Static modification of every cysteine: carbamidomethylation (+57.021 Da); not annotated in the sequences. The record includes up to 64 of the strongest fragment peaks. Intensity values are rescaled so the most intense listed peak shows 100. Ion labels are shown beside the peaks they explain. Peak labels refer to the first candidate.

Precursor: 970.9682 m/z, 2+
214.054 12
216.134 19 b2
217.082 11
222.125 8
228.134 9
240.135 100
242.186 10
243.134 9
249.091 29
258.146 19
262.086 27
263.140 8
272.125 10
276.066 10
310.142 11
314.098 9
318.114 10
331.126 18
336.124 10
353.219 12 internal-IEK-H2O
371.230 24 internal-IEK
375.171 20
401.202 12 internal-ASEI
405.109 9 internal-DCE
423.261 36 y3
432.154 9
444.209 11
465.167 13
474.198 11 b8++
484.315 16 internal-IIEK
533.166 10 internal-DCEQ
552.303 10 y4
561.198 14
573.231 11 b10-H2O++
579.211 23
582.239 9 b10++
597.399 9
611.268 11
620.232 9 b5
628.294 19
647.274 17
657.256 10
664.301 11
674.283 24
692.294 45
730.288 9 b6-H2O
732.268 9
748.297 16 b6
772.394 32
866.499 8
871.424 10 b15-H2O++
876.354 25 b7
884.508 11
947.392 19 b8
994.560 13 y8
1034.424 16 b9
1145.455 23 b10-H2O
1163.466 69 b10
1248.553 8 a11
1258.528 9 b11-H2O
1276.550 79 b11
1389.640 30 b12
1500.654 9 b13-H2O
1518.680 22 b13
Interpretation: SKDCEQQASEIIEKLY
Probability correct: 99%
Elemental formula: C82H133N21O31S; Calculated monoisotopic mass: 1939.9197 Da; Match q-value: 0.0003; From protein: Succinate--CoA ligase [ADP-forming] subunit beta, mitochondrial (suca-1, P53588); Residues: 200-215; Taxon: Caenorhabditis elegans; Precursor neutral mass: 1939.922 Da

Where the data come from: The specimen is from Caenorhabditis elegans. The digestion used chymotrypsin.